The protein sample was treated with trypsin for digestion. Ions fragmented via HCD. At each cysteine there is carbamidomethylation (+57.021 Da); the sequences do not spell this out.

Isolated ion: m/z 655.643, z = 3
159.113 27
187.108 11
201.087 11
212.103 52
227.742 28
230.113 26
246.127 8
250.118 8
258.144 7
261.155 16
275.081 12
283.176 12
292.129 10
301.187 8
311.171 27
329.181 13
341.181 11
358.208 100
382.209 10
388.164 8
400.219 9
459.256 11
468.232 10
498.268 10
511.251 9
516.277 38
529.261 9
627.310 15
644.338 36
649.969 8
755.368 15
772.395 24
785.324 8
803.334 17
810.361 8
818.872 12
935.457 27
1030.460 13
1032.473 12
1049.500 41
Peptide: AASVAENCINYQQGTPNK
Match confidence: confident, 99%
Modified residues: only the fixed ones; Chemical formula: C81H129N25O30S; Intensity explained: 92%; Bond coverage: 13 of 17; Precursor neutral mass: 1963.907 Da; Order not shown by the fragments: A1-S3, N7-C8, N17-K18
Identified fragments:
159.113 27 int. SV-CO
187.108 11 int. SV
201.087 11 int. AE
212.103 52 b3-H2O+
227.742 28 unknown
230.113 26 b3+
246.127 8 unknown
250.118 8 unknown
258.144 7 int. ASV
261.155 16 y2+
275.081 12 int. NC
283.176 12 unknown
292.129 10 int. YQ
301.187 8 a4+
311.171 27 b4-H2O+
329.181 13 b4+
341.181 11 y3-NH3+
358.208 100 y3+
382.209 10 b5-H2O+
388.164 8 int. NCI
400.219 9 b5+
459.256 11 y4+
468.232 10 y8++
498.268 10 y5-H2O+
511.251 9 b6-H2O+
516.277 38 y5+
529.261 9 b6+
627.310 15 y6-NH3+
644.338 36 y6+
649.969 8 precursor-NH3+++
755.368 15 y7-NH3+
772.395 24 y7+
785.324 8 b8-H2O+
803.334 17 b8+
810.361 8 y14-NH3++
818.872 12 y14++
935.457 27 y8+
1030.460 13 b10+
1032.473 12 y9-NH3+
1049.500 41 y9+